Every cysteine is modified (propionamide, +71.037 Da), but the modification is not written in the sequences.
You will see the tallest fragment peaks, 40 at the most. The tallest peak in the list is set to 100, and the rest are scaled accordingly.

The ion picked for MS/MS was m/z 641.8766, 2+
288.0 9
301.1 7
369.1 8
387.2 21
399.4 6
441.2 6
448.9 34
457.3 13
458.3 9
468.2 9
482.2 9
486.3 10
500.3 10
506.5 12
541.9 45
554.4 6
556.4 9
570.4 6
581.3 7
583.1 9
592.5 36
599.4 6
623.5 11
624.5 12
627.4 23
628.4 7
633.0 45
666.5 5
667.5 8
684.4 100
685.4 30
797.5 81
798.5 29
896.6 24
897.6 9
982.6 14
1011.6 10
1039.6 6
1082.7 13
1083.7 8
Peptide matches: {"VTADVLGGIRGPK": 0.99}
Elemental formula: C56H99N17O17 | Matched intensity: 86% | Bonds covered: 11 of 12 | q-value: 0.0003
Matched peaks: y3 = 301.1 | b4-H2O = 369.1 | b4 = 387.2 | y8++ = 399.4 | y9++ = 448.9 | y4 = 457.3 | b5-H2O = 468.2 | b5 = 486.3 | y10++ = 506.5 | y11++ = 541.9 | y5 = 570.4 | b6-H2O = 581.3 | y12++ = 592.5 | b6 = 599.4 | y6 = 627.4 | precursor-H2O++ = 633.0 | y7-H2O = 666.5 | y7 = 684.4 | y7 isotope = 685.4 | y8 = 797.5 | y8 isotope = 798.5 | y9 = 896.6 | y9 isotope = 897.6 | b10 = 982.6 | y10 = 1011.6 | b11 = 1039.6 | y11 = 1082.7 | y11 isotope = 1083.7

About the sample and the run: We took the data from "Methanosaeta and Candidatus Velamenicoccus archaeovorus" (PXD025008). Conditions of this sample: run type: fraction series; organism: Methanosaeta and Candidatus Velamenicoccus archaeovorus (enrichment culture); material: cells; medium: methanogenic medium with limonene as carbon source; extract: 10 000 S pellet (10kS cells); fraction: gel slice 10. The protein sample was treated with trypsin for digestion. Mass spectrometer LTQ Orbitrap Velos, fragmentation CID. Expect fragment mass errors of up to 0.5 m/z.